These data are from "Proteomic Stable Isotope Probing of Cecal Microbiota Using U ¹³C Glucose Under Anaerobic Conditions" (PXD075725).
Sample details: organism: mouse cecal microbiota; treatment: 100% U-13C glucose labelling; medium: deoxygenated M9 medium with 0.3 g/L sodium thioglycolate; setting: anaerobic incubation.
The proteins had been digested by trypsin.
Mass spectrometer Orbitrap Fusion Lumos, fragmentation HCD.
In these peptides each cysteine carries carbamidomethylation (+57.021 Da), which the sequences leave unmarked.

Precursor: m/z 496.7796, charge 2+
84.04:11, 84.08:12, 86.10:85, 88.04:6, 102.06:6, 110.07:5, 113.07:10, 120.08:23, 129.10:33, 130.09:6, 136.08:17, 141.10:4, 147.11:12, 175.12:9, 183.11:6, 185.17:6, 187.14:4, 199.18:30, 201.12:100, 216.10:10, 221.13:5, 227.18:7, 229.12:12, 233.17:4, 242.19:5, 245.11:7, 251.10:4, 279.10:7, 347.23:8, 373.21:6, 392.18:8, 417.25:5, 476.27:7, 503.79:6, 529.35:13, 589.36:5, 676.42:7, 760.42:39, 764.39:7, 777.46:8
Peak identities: 175.12 y1; 529.35 y5; 676.42 y6; 777.46 y7; 216.10 b2; 86.10 L/I immonium; 120.08 F immonium
Likeliest peptide: TNTFGAILR, secure
PTMs: none
Theoretical neutral mass: 991.5451 Da
Intensity explained: 27%
Precursor neutral mass: 991.545 Da
Stretches of unproven order: T1-N2, G5-L8